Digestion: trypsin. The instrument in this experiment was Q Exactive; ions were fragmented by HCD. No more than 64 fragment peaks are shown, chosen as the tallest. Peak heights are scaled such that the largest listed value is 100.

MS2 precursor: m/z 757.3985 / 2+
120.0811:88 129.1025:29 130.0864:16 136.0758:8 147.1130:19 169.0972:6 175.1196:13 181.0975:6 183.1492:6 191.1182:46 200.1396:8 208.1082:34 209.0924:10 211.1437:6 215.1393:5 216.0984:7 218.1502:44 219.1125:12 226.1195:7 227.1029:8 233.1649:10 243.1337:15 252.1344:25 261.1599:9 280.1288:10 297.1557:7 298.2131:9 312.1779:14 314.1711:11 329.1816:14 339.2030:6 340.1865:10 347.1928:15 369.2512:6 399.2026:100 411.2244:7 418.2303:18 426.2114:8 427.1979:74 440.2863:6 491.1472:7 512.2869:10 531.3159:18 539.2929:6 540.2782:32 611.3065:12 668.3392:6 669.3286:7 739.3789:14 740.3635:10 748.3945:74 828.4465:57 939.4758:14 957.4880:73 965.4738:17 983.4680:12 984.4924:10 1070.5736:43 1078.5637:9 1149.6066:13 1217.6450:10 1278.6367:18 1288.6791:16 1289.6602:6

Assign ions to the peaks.
y1 147.1130; y2 218.1502; y3 347.1928; y4 418.2303; y5 531.3159; y8 828.4465; y9 957.4880; y10 1070.5736; y11 1217.6450; y12 1288.6791; b2 226.1195; b3 297.1557; y1-H2O 129.1025; y1-NH3 130.0864; y2-H2O 200.1396; y3-H2O 329.1816; y9-H2O 939.4758; b2-H2O 208.1082; b2-NH3 209.0924; b3-NH3 280.1288; b4-H2O 426.2114; b4-NH3 427.1979; b5-H2O 539.2929; b5-NH3 540.2782; b6-H2O 668.3392; b6-NH3 669.3286; b7-H2O 739.3789; b7-NH3 740.3635; b9-H2O 965.4738; b10-H2O 1078.5637; b12-H2O 1278.6367; parent-H2O²⁺ 748.3945; internal-PA 169.0972; internal-AF-CO 191.1182; internal-LE-CO 215.1393; internal-AF 219.1125; internal-PE 227.1029; internal-FL-CO 233.1649; internal-LE 243.1337; internal-FL 261.1599; internal-LEA 314.1711; internal-PEL 340.1865; internal-LEAP 411.2244; internal-PELAEA 611.3065; imm(F) 120.0811

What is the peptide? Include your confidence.
QPAFLEAPELAEAK (very strong)

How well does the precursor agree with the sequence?
The computed m/z is 757.3985; the error is therefore 0.0 ppm.